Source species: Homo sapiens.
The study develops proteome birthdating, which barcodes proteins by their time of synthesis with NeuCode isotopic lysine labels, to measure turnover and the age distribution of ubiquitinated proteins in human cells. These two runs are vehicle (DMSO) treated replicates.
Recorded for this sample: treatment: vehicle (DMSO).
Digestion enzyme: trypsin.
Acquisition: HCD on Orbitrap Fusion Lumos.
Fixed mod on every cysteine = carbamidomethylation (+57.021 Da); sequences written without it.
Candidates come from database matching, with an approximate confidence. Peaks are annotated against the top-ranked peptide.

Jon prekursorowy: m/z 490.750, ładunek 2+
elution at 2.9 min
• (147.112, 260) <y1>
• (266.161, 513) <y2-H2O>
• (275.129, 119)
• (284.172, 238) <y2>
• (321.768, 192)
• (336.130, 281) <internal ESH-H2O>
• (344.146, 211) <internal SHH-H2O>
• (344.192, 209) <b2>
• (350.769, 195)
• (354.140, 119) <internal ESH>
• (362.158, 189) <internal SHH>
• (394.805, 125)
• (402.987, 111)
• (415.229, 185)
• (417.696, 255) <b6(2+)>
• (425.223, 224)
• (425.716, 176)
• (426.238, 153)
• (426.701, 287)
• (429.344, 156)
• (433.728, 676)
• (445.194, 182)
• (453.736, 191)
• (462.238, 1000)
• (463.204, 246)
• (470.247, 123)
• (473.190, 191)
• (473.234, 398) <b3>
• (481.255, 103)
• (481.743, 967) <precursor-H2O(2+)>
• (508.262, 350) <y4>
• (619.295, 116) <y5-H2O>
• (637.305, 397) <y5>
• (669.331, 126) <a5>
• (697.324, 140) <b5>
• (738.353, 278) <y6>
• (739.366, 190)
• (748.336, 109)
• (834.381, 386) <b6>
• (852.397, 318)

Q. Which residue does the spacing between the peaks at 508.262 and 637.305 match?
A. That is a gap of 129.043, so it matches glutamate (E) (residue mass 129.043).

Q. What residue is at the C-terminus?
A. Lysine (K)

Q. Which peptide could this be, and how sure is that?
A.
1) K(gg)TESHHK - confident

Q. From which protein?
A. Histone H2A type 1-B/E (H2AC4, P04908), residues 120 to 126 (not unique: other genes encoding it, 7).

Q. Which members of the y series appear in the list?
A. y1, y2, y4, y5 and y6.

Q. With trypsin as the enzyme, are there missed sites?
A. It has none.